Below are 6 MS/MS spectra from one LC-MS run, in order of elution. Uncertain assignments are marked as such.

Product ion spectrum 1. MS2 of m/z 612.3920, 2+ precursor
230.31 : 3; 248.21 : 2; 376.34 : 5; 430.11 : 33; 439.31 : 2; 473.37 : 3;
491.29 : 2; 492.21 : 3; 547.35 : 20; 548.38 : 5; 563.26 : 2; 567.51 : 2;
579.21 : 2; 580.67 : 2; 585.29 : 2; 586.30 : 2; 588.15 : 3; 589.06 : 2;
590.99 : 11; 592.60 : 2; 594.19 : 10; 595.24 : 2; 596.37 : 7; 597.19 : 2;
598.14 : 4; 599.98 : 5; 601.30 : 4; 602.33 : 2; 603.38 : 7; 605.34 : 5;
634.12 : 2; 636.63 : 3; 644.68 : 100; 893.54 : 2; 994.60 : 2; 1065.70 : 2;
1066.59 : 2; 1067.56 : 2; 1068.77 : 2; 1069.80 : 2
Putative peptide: not identified
Precursor neutral mass: 1222.769 Da

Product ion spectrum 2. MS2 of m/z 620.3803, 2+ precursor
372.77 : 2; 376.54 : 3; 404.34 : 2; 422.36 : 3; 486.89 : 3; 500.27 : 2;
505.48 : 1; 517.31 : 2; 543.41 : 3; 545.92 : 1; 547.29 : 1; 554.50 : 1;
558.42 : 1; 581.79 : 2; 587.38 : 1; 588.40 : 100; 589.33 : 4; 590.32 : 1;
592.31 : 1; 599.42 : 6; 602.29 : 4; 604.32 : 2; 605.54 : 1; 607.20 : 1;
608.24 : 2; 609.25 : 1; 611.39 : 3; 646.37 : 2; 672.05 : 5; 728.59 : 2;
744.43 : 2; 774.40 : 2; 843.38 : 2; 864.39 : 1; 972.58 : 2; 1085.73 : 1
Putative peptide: unidentified
Precursor neutral mass: 1238.746 Da

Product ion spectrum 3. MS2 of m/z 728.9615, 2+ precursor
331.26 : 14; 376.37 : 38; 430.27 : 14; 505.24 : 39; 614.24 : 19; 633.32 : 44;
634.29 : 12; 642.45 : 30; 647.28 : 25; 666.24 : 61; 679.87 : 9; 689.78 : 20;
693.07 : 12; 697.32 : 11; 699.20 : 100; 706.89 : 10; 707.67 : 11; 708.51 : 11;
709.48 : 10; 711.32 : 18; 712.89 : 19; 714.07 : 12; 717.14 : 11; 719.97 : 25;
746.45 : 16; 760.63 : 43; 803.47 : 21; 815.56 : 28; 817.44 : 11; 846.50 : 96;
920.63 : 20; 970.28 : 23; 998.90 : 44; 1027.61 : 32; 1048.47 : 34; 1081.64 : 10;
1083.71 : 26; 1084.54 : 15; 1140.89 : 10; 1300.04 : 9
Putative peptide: (tmt)-TVPDGK(ac)LVK(tmt)
P(correct): 50%
Precursor neutral mass: 1455.908 Da
Ions assigned: {"331.26": "b1", "376.37": "y1", "430.27": "b2", "642.45": "b4", "699.20": "b5", "719.97": "precursor-H2O(2+)", "815.56": "y5", "1027.61": "y7", "1081.64": "b8"}

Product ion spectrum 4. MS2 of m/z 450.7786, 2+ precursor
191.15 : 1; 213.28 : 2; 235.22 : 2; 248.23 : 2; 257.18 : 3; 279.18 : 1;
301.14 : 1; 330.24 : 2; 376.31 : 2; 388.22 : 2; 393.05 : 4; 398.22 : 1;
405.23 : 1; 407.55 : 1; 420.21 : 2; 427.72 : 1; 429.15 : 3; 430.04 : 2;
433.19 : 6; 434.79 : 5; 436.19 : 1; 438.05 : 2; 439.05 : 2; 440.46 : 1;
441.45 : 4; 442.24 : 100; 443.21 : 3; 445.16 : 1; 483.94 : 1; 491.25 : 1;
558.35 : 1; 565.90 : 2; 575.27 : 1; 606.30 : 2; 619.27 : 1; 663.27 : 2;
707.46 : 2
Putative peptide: unknown
Precursor neutral mass: 899.543 Da

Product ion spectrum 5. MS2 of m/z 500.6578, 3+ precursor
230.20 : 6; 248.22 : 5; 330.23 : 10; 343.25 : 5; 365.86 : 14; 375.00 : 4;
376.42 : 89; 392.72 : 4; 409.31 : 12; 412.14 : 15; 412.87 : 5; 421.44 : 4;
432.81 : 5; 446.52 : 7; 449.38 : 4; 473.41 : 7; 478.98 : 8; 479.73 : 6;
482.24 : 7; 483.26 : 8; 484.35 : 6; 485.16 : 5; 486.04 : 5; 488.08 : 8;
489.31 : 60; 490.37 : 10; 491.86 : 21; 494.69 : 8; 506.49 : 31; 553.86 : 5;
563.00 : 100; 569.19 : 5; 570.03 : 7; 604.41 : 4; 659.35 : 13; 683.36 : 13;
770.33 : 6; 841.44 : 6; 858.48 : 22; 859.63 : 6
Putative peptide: (tmt)-VALQEAK(ac)LK(tmt)
P(correct): 80%
Precursor neutral mass: 1498.952 Da
Ions assigned: {"330.23": "y3(2+) or y6(3+)", "365.86": "y4(2+)", "376.42": "y1", "412.14": "b6-H2O(2+)", "489.31": "y2", "490.37": "y2 isotope", "506.49": "b7(2+)", "563.00": "b8(2+)", "659.35": "y3", "770.33": "b5", "841.44": "b6"}

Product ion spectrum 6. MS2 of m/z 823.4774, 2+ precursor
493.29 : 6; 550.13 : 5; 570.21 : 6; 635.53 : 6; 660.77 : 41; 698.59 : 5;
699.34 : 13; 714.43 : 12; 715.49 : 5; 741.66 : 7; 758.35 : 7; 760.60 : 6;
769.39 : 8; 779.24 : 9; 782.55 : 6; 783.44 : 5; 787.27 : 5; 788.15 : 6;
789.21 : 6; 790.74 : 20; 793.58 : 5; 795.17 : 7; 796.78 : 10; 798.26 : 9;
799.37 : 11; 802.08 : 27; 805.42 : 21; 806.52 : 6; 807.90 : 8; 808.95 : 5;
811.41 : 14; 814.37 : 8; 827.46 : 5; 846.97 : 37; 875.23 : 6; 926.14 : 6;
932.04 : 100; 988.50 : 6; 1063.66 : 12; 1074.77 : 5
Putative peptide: no reliable match
Precursor neutral mass: 1644.940 Da

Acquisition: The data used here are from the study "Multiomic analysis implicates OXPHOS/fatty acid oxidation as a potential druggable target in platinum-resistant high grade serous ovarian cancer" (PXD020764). Sample from Homo sapiens. Paired high grade serous ovarian cancer cell lines taken from three patients before and after acquiring platinum resistance were treated with carboplatin (8 and 24 hours) or vehicle, in biological triplicate, and profiled by multiomics to find pathways linked to resistance. These runs are the acetylome of the cell lines, multiplexed as six TMT-10plex groups, each with a pooled bridge channel. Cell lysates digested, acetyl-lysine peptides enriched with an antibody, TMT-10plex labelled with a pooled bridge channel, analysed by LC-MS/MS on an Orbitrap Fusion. Sample conditions: material: cells; health: high grade serous ovarian cancer; extract: acetyl-lysine peptide enrichment (acetylome); multiplexed conditions: cell line pairs (platinum-sensitive and resistant), carboplatin 8 h, 24 h or vehicle, plus bridge channel. Cleaved with trypsin. The instrument was Orbitrap Fusion, and the fragmentation method was CID. Fragment masses are of low resolution, good to about 0.5 m/z.